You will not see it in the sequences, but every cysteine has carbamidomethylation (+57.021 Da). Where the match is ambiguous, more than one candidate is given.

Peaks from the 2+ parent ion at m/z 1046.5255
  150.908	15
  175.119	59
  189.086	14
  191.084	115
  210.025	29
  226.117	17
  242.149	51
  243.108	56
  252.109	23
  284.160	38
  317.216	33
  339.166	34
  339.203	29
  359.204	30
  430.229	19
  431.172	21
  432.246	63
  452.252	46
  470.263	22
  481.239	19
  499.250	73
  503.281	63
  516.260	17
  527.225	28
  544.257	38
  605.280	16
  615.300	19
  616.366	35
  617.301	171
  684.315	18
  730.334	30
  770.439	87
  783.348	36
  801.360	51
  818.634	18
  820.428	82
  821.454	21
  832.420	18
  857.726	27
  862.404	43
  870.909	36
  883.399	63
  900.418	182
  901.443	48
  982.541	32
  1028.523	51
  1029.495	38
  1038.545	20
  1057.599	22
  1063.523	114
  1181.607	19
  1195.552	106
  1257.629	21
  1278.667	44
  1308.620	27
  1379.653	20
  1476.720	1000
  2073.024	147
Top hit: STLQSVPALGTHPADGSNPSR - 0.99
Modified residues: none; Elemental formula: C87H142N28O32; Calculated mass: 2091.0345 Da; Precursor error: +0.9 ppm; Matched intensity: 53%; Backbone bonds with an ion: 10 of 20; Protein match: Aerobic glycerol-3-phosphate dehydrogenase (glpD2, A0ABY3ZA67); Residues: 2-22; Neutral mass: 2091.036 Da; Order taken from the database: S1-T2, L3-Q4, S5-V6, G10-H12, P13-D15, G16-N18, P19-S20
Matched peaks:
175.119  y1
189.086  b2
242.149  LQ internal
284.160  b3-H2O
339.203  PALG internal
359.204  y3
430.229  b4
499.250  b5-H2O
617.301  y6
883.399  y9-NH3
900.418  y9
1038.545  b11-NH3
1195.552  y12
1308.620  y13
1379.653  y14
1476.720  y15

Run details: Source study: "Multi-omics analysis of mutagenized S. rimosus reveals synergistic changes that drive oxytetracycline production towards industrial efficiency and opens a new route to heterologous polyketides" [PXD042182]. Source organism: Streptomyces rimosus subsp. rimosus. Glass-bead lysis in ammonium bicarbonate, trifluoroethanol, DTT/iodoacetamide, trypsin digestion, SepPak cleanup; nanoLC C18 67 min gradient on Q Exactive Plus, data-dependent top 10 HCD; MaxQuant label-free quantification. Conditions of this sample: material: cells. The digestion used trypsin. The software merged each recognised isotope cluster into one peak at charge 1.